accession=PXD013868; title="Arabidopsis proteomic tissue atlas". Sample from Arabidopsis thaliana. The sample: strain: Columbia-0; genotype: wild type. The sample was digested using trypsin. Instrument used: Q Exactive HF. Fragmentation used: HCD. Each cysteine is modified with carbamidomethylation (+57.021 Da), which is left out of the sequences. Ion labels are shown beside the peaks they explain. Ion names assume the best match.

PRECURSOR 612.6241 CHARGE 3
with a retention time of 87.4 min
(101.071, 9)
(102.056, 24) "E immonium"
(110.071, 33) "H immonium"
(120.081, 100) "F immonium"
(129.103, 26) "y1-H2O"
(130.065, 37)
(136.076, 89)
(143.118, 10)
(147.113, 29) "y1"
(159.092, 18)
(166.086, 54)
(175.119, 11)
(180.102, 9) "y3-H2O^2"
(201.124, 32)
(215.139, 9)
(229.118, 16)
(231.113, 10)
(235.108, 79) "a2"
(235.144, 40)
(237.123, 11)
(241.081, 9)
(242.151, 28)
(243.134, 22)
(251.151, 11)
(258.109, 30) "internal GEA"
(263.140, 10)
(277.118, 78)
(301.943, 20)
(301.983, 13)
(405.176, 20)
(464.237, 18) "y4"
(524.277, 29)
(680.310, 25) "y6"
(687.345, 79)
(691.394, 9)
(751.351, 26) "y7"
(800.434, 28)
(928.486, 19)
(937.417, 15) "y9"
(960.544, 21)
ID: DFCLHLLGEATDSTEK, 90%
Formula: C78H122N20O29S; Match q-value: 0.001